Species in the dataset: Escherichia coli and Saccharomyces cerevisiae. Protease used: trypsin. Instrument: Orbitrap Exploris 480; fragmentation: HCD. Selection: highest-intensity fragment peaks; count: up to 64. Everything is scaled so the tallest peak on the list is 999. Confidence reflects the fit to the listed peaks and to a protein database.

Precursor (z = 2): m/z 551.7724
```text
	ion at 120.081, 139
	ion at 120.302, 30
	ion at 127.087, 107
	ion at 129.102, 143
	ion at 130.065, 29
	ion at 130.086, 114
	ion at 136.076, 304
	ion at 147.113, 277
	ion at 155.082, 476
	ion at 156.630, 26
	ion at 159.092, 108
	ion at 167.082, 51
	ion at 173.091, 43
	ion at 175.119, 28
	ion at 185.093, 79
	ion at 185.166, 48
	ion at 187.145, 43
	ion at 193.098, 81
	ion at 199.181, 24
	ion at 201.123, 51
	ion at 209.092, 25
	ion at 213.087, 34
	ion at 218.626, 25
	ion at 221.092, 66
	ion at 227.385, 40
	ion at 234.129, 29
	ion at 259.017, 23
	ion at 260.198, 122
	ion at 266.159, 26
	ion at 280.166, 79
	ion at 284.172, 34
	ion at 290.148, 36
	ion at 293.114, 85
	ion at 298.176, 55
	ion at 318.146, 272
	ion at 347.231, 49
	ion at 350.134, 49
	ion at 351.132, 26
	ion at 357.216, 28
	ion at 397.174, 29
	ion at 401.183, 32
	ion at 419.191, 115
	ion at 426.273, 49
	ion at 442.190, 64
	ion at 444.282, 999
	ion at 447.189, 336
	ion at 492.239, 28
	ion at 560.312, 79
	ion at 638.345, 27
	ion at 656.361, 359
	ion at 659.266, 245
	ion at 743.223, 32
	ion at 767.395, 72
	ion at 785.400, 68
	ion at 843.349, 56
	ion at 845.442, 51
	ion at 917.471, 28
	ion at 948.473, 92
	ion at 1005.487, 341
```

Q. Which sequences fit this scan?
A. PGYEPDPSIK 99%

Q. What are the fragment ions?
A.
127.087	a2
129.102	y1-H2O
130.086	y1-NH3
136.076	Y immonium
147.113	y1
155.082	b2
167.082	int PS-H2O
185.093	int PS
193.098	int GY-CO
201.123	int SI
213.087	int PD
221.092	int GY
260.198	y2
280.166	int PSI-H2O
290.148	a3
293.114	int YE
298.176	int PSI
318.146	b3
347.231	y3
350.134	int GYE
397.174	int PDPS
419.191	a4
426.273	y4-H2O
444.282	y4
447.189	b4
638.345	y6-H2O
656.361	y6
659.266	b6
767.395	y7-H2O
785.400	y7
843.349	b8
948.473	y8
1005.487	y9

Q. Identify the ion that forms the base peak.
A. The annotation at m/z 444.282 is y4, which stands for the last 4 residues (PSIK), charge 1+.

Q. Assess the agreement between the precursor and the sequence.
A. The calculated value is m/z 551.7744, and the resulting error is -3.6 ppm.